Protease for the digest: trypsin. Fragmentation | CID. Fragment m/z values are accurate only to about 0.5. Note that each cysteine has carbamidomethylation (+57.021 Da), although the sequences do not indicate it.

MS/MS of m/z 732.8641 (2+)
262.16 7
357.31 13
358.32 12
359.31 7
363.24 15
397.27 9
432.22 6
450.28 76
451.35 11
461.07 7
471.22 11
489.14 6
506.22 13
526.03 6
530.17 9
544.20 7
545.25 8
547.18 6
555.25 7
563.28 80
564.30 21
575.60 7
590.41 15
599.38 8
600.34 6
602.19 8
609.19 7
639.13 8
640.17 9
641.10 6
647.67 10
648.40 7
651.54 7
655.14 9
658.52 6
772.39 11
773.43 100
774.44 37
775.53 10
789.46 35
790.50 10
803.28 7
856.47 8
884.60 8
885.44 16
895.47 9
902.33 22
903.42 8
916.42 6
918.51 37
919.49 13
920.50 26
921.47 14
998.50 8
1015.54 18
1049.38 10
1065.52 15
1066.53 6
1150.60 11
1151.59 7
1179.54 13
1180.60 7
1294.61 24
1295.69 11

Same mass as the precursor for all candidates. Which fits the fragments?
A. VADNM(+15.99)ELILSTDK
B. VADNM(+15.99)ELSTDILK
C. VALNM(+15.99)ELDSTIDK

A, which is VADNM(+15.99)ELILSTDK.

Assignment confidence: 99%
Matched peaks: 262.16 y2 | 363.24 y3 | 432.22 y4-H2O | 450.28 y4 | 451.35 y4 isotope | 530.17 b5-NH3 | 545.25 y5-H2O | 547.18 b5 | 563.28 y5 | 564.30 y5 isotope | 590.41 y10++ | 658.52 y6-H2O | 772.39 y7-NH3 or b7-NH3 | 789.46 y7 | 790.50 y7 isotope | 885.44 b8-NH3 | 902.33 b8 | 903.42 b8 isotope | 918.51 y8 | 919.49 y8 isotope | 998.50 b9-NH3 | 1015.54 b9 | 1065.52 y9 | 1066.53 y9 isotope | 1179.54 y10 | 1180.60 y10 isotope | 1294.61 y11 | 1295.69 y11 isotope